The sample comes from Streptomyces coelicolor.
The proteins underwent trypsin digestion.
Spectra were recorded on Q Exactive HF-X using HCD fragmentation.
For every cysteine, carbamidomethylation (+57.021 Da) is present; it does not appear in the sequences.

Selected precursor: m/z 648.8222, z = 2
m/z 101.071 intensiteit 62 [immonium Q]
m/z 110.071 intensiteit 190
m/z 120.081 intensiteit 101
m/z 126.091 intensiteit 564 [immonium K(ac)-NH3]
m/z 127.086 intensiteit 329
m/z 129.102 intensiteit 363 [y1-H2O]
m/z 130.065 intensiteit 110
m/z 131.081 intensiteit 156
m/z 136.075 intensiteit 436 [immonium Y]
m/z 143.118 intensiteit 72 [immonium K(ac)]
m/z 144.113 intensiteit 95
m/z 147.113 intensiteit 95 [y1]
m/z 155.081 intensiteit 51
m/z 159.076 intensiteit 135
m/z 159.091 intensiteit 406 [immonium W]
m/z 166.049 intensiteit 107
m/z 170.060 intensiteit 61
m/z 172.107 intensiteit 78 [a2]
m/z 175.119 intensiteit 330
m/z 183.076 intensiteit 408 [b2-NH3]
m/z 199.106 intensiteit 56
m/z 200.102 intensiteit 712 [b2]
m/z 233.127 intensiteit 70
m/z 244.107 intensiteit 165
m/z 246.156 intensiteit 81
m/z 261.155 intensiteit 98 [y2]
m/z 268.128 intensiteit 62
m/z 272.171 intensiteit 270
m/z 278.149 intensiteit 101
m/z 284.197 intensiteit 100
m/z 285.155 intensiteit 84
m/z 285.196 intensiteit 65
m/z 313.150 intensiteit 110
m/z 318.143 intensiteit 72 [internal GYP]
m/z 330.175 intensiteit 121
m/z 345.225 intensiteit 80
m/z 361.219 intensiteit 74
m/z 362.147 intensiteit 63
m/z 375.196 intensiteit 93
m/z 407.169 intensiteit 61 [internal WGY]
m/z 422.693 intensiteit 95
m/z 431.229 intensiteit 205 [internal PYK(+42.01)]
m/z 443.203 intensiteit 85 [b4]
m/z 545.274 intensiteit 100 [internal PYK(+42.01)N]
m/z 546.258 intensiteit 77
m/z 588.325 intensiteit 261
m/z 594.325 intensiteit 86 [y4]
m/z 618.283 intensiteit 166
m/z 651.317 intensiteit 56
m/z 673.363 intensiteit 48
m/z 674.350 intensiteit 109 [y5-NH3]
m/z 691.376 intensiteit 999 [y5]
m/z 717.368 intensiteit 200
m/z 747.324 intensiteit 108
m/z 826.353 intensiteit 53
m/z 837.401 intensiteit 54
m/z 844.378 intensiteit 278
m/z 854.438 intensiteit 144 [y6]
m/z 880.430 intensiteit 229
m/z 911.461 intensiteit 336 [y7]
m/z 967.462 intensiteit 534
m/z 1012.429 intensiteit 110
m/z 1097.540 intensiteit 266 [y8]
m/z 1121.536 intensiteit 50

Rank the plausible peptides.
AQWGYPYK(+42.01)NK
Estimated confidence: 99%